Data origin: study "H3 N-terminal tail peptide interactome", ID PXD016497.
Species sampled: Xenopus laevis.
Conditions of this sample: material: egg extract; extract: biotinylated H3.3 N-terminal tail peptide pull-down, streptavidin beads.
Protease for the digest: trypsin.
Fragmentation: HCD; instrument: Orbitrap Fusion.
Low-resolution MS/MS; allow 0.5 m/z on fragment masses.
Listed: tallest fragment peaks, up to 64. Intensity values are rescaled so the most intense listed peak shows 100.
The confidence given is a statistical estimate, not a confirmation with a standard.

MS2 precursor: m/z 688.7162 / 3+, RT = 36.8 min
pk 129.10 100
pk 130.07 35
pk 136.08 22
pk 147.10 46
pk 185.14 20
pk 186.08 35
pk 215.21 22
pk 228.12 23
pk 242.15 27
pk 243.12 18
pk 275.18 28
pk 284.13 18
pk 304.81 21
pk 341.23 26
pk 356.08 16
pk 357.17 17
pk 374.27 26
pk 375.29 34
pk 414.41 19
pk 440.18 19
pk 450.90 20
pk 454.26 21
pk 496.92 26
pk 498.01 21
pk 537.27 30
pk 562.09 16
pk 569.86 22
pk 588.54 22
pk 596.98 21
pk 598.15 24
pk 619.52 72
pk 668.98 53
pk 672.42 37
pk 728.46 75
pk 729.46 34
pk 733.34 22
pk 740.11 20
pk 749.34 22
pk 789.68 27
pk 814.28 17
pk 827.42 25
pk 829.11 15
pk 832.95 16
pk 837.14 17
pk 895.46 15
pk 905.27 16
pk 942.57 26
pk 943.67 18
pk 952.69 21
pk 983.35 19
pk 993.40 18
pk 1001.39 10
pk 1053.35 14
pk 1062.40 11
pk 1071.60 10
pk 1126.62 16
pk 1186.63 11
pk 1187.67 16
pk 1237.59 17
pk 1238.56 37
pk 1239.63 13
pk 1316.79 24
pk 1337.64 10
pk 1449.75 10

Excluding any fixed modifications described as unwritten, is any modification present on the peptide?
No, none to report.

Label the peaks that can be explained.
ion	m/z
y1 +K	147.10
y2 +K	275.18
y3 +V	374.27
y6 +IQI	728.46
y7 +V	827.42
y7++	414.41
y8 +D	942.57
y9 +E	1071.60
y10 +D	1186.63
y14++	832.95
y17++ +GKD	983.35
b5	537.27
b7 +VL	749.34
b7++	375.29
b9 +ED	993.40
b10++ +E	562.09
b11 +D	1237.59
b11++	619.52
b12++ +V	668.98
b13 +I	1449.75
b14++ +Q	789.68
b16++ +IV	895.46
b15-H2O++	837.14
a2 or y1-H2O	129.10
y6 M+1	729.46
y8 M+1	943.67

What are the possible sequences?
#1 VGKDHVLEDEDVIQIVKK (confidence 99%)

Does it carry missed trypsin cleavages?
2 found, after K3 and K17.